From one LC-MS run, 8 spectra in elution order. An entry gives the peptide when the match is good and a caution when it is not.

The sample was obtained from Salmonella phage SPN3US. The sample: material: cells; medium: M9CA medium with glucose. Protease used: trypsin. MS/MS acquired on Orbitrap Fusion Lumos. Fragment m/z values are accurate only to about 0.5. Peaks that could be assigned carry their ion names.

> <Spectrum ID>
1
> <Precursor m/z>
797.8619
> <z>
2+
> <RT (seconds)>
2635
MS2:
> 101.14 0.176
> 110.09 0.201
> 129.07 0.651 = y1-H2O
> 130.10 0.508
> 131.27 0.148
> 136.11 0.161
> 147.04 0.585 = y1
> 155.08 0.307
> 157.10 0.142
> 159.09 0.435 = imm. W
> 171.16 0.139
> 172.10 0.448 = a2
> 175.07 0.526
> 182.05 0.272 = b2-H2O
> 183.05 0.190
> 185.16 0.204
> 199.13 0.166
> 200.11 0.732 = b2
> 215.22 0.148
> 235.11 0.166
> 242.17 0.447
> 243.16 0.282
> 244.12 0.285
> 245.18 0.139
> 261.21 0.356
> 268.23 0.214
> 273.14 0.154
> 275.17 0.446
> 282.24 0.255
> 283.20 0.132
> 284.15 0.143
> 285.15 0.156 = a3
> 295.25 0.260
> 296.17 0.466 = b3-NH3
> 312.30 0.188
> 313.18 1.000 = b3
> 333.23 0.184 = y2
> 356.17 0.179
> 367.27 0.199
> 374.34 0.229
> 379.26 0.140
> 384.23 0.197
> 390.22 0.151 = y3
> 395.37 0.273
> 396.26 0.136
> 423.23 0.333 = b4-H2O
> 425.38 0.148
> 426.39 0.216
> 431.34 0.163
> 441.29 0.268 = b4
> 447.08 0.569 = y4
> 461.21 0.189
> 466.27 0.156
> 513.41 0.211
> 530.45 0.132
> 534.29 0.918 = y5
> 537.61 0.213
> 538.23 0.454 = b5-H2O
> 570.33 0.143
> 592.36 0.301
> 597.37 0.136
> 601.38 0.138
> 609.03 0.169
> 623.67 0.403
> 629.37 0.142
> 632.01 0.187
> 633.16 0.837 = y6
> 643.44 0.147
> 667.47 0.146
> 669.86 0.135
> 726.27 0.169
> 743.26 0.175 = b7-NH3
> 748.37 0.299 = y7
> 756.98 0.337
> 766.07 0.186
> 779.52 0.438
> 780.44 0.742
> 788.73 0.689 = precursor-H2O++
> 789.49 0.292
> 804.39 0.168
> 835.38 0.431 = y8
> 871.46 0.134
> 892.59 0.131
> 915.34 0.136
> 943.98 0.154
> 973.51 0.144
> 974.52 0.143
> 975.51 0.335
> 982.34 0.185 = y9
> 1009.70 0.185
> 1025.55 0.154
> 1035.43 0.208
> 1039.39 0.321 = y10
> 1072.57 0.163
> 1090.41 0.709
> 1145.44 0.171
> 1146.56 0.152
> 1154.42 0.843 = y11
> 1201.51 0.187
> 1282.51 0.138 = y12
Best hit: QALQN(+0.98)GM(+15.99)SDVSGGWK
Posterior probability: 90%

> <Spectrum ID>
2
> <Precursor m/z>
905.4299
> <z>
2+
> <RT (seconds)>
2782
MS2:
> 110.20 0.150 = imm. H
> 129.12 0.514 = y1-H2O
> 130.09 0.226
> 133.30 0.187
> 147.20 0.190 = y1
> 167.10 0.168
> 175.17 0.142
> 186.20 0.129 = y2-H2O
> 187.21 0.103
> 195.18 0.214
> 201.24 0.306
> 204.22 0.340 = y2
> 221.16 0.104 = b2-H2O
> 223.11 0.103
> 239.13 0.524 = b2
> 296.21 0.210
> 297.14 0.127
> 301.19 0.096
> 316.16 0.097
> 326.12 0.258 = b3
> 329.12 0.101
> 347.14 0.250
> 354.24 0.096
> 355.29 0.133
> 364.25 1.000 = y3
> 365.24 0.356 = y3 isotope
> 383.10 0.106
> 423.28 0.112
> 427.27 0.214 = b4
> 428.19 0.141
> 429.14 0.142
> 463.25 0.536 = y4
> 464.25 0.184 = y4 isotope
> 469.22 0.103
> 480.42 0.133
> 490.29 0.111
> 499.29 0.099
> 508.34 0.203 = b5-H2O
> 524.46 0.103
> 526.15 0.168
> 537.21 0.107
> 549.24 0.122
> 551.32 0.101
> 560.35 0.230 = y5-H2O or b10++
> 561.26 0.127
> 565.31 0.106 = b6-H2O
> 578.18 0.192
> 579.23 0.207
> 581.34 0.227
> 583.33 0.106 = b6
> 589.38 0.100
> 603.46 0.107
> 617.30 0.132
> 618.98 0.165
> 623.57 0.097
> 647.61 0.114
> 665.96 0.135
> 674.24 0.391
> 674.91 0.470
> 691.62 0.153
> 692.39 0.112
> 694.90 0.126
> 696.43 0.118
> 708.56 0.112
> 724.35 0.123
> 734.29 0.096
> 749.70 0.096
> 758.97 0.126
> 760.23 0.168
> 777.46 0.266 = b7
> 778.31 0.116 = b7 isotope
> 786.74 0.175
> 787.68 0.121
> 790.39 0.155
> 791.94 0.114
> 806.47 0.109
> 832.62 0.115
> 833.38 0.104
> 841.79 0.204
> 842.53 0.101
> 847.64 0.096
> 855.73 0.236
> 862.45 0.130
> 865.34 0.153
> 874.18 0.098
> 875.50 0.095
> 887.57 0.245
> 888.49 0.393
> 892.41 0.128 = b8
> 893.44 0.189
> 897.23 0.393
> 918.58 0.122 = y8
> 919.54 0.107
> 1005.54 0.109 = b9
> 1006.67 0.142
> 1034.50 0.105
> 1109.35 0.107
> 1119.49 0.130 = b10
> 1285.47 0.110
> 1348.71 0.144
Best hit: THSTVGH(+57.02)DLNLDVC(+57.02)GK
Posterior probability: 75%
Not ruled out: other - 25%

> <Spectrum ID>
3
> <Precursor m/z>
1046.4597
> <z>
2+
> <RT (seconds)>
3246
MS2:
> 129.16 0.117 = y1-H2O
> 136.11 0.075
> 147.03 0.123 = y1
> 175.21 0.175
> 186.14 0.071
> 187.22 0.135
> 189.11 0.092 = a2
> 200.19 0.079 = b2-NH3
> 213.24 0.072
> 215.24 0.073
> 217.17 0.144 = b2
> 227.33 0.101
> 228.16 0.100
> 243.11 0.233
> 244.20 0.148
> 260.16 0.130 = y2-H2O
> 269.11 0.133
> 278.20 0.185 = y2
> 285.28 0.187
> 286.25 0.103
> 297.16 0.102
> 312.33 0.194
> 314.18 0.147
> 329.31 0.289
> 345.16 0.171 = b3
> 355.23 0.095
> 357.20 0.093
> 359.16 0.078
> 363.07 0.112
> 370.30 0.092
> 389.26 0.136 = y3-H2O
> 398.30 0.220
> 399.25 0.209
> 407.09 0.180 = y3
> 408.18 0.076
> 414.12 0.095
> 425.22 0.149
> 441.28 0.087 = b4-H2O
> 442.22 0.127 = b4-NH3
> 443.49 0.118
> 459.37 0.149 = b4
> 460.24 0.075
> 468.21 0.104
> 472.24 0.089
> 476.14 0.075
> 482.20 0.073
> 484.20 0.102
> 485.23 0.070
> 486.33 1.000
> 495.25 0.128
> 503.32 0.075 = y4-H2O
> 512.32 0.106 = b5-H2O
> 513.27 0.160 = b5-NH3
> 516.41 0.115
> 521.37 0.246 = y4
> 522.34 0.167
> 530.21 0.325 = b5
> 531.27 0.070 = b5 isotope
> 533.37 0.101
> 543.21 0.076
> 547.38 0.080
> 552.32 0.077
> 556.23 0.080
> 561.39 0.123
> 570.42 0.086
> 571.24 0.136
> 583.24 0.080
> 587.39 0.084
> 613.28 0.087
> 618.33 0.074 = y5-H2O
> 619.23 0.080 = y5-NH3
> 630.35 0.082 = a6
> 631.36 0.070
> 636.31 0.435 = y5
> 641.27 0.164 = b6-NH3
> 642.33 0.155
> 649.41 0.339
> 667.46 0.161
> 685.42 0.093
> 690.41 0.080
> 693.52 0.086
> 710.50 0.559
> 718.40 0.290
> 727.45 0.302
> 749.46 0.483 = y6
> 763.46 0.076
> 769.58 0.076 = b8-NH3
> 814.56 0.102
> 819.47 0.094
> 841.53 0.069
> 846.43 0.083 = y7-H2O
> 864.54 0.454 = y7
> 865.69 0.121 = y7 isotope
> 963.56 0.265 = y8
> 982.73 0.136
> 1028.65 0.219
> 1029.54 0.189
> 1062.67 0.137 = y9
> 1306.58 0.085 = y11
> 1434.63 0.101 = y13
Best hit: SEQNAQGADEVVDLN(+0.98)NEMK
Posterior probability: 55%
Not ruled out: SEQNAQGADEVVDLNN(+0.98)EMK - 45%

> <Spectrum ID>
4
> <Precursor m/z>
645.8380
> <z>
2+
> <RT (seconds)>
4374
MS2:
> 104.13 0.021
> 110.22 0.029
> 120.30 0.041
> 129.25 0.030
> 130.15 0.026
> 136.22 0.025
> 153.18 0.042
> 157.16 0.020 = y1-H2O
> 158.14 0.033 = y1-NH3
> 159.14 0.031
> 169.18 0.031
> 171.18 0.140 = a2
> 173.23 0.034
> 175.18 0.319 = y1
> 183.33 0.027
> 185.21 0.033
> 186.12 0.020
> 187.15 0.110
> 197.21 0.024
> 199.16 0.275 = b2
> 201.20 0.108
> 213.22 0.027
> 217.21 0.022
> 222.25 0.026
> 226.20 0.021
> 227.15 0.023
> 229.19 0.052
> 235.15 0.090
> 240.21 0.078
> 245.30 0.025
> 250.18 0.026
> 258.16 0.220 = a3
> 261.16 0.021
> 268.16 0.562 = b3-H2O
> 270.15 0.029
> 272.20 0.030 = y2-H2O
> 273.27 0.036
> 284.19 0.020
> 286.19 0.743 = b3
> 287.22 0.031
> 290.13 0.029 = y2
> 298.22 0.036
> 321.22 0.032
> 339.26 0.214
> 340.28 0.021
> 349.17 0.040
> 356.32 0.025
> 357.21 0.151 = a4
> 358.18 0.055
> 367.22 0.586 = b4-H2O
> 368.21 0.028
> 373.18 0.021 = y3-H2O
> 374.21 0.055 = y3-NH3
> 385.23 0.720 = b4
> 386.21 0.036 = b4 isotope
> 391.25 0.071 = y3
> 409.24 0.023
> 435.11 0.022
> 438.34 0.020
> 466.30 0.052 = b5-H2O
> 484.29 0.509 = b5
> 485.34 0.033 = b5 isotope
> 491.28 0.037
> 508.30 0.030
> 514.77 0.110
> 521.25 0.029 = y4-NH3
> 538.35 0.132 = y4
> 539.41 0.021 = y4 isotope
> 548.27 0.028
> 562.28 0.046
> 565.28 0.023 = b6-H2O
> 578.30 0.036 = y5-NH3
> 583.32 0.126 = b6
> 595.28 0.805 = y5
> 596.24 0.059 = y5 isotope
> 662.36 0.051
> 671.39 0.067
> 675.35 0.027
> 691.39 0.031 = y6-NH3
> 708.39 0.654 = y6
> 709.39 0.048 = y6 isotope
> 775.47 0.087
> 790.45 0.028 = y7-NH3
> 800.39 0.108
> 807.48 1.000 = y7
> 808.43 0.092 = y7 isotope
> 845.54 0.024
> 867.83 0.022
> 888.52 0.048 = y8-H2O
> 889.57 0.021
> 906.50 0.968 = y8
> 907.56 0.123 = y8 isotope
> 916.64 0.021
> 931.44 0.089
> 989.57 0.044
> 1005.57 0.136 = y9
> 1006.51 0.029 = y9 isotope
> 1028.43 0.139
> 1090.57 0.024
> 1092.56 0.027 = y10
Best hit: (+26.02)-DGSVVVLGFTDR
Posterior probability: 90%

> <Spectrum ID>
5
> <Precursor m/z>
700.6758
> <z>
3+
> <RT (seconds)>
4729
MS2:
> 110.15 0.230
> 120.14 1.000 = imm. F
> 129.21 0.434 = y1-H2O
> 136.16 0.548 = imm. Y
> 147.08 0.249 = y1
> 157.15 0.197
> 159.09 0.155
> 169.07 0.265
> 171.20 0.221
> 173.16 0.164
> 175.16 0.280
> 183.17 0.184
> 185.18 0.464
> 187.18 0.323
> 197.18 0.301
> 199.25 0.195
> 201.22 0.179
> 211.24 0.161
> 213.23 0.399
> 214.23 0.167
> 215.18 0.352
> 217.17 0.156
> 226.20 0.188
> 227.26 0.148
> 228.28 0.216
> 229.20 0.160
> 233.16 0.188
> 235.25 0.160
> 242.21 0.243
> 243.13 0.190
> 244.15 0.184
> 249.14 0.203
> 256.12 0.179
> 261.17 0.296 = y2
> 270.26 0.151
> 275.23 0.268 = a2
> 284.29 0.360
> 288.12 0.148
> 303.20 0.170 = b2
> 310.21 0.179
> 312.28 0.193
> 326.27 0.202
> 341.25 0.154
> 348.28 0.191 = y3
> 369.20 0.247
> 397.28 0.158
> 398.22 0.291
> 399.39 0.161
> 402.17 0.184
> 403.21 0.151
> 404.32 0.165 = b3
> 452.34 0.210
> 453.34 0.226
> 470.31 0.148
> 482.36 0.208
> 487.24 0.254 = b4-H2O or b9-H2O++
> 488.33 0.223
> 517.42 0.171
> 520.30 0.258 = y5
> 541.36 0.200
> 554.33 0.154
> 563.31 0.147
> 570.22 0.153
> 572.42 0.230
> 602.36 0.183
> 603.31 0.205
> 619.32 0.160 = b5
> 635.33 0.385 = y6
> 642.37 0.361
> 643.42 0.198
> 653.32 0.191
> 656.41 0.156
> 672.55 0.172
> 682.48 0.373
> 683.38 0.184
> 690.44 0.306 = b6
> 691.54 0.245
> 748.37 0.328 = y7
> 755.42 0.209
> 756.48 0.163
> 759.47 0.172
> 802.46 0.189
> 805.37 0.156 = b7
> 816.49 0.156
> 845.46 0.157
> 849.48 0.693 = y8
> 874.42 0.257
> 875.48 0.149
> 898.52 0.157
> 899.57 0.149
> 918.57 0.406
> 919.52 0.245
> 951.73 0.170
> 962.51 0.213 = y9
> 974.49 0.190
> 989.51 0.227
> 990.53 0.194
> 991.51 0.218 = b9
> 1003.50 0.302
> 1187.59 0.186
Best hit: (+26.02)-LYTTNADGEFITIDTASNK
Posterior probability: 85%
Not ruled out: other - 15%

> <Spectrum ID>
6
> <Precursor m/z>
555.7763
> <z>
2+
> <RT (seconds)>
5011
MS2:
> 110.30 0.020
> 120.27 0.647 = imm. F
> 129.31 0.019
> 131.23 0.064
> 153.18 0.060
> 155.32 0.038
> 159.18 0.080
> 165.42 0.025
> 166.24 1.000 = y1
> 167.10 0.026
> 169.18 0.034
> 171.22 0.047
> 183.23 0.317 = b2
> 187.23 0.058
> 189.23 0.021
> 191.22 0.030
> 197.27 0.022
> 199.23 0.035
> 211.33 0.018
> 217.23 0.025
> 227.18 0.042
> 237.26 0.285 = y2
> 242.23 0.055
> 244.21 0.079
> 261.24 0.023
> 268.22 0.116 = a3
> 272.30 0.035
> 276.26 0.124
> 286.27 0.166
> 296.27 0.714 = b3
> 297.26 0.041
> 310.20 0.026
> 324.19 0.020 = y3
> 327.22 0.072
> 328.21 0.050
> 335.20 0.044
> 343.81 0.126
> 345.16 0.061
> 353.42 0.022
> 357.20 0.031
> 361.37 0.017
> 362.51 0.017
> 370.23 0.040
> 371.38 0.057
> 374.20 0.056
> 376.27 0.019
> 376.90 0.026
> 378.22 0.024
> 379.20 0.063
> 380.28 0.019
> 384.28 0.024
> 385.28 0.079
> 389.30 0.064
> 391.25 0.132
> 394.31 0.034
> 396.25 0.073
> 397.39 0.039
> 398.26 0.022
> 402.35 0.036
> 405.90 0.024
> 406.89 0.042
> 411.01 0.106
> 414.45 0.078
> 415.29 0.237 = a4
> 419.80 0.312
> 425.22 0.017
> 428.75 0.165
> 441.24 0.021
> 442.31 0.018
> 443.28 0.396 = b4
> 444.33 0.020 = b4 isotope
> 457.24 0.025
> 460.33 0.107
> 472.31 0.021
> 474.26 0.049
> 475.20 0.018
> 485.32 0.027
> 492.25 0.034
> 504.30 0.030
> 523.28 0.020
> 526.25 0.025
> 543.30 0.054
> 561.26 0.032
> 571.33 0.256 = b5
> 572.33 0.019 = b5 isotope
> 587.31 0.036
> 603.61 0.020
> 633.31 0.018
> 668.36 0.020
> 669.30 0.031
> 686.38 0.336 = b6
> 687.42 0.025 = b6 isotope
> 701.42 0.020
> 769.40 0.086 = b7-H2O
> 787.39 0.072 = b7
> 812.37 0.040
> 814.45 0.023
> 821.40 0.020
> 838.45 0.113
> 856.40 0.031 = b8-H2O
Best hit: (+26.02)-VGLFQDTSAF
Posterior probability: 90%

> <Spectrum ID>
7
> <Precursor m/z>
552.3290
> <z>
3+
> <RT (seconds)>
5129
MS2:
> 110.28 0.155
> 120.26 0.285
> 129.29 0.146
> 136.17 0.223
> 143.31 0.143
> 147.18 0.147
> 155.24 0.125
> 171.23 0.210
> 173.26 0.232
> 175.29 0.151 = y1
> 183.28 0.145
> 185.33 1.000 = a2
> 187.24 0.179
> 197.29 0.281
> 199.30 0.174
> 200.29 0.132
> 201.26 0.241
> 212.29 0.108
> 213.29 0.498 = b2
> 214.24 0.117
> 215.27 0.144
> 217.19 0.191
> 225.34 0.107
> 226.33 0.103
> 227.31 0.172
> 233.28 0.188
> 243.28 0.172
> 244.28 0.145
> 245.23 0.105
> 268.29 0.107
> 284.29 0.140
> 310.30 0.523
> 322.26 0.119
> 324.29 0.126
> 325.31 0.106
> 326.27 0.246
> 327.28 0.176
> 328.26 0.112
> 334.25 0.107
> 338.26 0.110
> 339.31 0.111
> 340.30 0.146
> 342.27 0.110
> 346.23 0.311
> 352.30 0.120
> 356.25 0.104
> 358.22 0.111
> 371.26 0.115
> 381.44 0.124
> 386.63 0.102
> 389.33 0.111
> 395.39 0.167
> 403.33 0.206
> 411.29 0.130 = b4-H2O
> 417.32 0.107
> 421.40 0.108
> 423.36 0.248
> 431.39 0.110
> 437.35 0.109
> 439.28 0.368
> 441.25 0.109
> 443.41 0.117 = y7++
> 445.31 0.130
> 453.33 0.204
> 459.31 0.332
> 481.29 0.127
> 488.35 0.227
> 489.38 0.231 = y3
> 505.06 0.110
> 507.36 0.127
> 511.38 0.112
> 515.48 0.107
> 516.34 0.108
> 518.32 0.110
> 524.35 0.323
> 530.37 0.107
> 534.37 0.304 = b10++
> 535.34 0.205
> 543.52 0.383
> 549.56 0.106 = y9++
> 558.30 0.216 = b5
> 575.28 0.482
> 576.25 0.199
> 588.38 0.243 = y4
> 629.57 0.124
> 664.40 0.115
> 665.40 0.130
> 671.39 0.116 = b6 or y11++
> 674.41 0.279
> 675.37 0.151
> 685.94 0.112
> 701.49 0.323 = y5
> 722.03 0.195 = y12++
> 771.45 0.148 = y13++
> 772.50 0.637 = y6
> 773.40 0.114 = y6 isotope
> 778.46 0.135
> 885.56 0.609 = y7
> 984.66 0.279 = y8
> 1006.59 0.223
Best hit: LVTDELVIALVK(+57.02)ER
Posterior probability: 70%
Not ruled out: other - 30%

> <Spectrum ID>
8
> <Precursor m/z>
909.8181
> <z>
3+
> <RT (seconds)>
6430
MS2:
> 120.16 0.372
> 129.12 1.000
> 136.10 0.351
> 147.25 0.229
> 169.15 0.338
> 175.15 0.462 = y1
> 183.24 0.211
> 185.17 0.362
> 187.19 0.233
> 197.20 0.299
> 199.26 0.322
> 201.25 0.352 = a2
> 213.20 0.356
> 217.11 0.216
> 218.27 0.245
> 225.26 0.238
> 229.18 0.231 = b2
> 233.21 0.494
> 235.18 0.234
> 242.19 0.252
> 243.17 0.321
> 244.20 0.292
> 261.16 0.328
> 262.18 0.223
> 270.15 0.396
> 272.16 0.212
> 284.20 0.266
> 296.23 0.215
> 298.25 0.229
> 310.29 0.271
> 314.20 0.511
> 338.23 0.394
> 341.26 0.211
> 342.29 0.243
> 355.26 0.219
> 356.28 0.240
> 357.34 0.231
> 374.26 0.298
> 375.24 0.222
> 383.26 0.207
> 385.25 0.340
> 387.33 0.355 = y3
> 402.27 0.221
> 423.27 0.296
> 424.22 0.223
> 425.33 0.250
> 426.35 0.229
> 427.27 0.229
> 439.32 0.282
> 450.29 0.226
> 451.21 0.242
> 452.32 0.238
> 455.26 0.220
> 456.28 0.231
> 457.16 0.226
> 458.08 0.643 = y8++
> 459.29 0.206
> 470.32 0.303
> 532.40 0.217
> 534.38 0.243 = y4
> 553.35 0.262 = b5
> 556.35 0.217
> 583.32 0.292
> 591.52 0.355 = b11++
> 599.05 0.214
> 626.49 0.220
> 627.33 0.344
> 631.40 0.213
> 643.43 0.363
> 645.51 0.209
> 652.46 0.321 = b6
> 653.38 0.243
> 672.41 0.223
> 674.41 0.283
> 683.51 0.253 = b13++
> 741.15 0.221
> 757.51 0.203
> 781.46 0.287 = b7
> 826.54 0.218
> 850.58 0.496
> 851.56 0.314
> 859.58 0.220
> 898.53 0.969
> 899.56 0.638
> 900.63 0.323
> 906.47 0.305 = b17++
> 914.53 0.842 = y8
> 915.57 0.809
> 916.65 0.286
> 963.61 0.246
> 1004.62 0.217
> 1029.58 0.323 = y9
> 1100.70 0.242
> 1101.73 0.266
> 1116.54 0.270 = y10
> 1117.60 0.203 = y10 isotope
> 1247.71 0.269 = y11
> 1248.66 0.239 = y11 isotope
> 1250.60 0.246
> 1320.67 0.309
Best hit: DLKPVVEMGPDALIMSDPGLIM(+15.99)LVR selected as M+2
Posterior probability: 95%